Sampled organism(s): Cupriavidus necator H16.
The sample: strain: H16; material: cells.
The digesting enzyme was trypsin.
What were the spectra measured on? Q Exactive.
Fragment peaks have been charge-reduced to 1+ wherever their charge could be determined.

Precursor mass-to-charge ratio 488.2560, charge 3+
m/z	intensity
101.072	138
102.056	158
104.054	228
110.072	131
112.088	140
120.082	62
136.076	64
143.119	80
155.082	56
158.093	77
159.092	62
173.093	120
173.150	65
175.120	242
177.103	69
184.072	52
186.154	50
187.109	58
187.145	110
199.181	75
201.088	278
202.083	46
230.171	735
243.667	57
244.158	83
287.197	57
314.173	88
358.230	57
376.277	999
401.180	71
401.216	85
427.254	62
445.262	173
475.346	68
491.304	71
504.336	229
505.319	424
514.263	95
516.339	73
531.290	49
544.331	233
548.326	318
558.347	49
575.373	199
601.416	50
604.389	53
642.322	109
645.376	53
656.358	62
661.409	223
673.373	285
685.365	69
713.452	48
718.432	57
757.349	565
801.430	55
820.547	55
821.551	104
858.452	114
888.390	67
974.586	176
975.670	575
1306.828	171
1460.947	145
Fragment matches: {"101.07": "imm(Q)", "102.06": "imm(E)", "104.05": "imm(M)", "112.09": "imm(R-NH3)", "230.17": "whole tag", "244.16": "y2-NH3²⁺", "376.28": "y1", "401.18": "b3", "504.34": "y2", "514.26": "b4", "558.35": "y3-NH3", "575.37": "y3", "642.32": "b5", "757.35": "b6", "888.39": "b7"}
Leading candidate: DRELQDMAQK(+229.16)
Posterior probability: 0.99
Not ruled out: none in contention
Chemical formula: C57[13C]4H104N17[15N]O21S | Monoisotopic mass: 1461.7449 Da | Error: +0.9 ppm | Intensity explained: 40% | Bonds covered: 7 of 9 | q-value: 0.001 | Protein: Hypothetical outer membrane protein (H16_A2046, Q0KA25) | Residues the ladder does not order: D1-E3